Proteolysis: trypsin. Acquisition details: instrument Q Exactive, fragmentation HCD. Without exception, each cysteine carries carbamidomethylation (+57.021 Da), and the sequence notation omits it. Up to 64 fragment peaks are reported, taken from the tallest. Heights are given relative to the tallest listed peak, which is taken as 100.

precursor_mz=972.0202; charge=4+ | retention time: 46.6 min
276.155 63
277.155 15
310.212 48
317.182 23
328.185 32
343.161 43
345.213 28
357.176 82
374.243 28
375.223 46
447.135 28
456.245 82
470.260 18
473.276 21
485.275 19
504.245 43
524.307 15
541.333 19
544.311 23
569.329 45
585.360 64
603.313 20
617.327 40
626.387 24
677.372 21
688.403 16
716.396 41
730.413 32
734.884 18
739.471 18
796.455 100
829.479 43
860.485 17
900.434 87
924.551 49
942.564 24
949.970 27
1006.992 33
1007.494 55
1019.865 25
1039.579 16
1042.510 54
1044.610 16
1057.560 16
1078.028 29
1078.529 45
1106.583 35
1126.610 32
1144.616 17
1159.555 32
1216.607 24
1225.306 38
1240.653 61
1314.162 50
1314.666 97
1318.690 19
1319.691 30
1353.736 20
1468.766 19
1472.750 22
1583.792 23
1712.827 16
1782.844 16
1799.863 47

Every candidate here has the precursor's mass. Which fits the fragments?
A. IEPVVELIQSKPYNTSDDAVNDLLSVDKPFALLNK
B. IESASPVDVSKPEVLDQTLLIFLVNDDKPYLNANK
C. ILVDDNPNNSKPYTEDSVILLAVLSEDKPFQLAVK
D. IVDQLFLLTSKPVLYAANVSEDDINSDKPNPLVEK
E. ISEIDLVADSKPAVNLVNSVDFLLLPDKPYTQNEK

Answer: D
Matched b and y ions: 1 for A, 0 for B, 2 for C, 28 for D and 1 for E.

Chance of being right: 99%
Assigned peaks: 276.16 y2, 375.22 y3, 585.36 y5, 796.46 y7, 924.55 y8, 1039.58 y9, 1126.61 y10, 1240.65 y11, 1353.74 y12, 677.37 y12^2+, 1468.77 y13, 734.88 y13^2+, 1583.79 y14, 1712.83 y15, 1799.86 y16, 900.43 y16^2+, 949.97 y17^2+, 1006.99 y18^2+, 1042.51 y19^2+, 1078.03 y20^2+, 1159.56 y21^2+, 1314.16 y24^2+, 328.19 b3, 456.25 b4, 569.33 b5, 716.40 b6, 829.48 b7, 942.56 b8, 1782.84 y16-NH3, 1472.75 b27-NH3^2+, 541.33 a5, 688.40 a6, 277.16 LY internal, 310.21 PVL internal, 317.18 TSK internal, 343.16 VDQ internal, 357.18 DQL internal, 374.24 LFL internal, 447.14 SEDD internal, 473.28 PVLY internal, 504.25 DQLF internal, 544.31 PVLYA internal, 1007.49 y18^2+ 13C, 1078.53 y20^2+ 13C, 1314.67 y24^2+ 13C